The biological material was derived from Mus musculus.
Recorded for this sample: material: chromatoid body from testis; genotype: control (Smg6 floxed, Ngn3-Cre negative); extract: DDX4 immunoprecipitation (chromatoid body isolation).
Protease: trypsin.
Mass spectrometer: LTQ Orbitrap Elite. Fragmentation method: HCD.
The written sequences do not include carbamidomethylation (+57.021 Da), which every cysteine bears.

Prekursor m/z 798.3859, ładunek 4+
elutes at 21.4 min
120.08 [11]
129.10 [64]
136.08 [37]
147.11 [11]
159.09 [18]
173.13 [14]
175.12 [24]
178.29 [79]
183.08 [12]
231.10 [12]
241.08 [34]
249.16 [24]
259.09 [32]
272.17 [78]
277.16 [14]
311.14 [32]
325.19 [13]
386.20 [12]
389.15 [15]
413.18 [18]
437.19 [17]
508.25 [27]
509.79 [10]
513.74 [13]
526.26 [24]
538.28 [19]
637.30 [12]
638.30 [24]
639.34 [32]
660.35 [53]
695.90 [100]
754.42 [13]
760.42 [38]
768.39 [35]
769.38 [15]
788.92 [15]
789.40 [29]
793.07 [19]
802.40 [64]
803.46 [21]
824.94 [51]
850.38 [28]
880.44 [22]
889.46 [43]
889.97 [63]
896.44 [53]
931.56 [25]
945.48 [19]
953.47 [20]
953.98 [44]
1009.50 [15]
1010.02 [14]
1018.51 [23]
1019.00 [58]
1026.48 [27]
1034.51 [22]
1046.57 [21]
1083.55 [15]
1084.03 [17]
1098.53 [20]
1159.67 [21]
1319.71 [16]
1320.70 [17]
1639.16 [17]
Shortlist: {"STHSLLEEEEEEEEEPPRILLYHEPR": "99%"}
Calculated mass: 3189.5102 Da; Mass error: +1.3 ppm; Cleavages seen: 14 of 25; Species: Mus musculus; Precursor neutral mass: 3189.514 Da; Order not fixed by the main ion series: S1-S4, P16-Y22, H23-E24
Peak identities:
y1: 175.12
y2: 272.17
y4: 538.28
y11++: 695.90
y12++: 760.42
y13++: 824.94
y14++: 889.46
y15++: 953.98
y16++: 1018.51
b4: 413.18
b5: 526.26
b6: 639.34
b7: 768.39
b9: 1026.48
b9++: 513.74
y15-NH3++: 945.48
y16-H2O++: 1009.50
b5-H2O: 508.25
immonium Y: 136.08
y14++ iso1: 889.97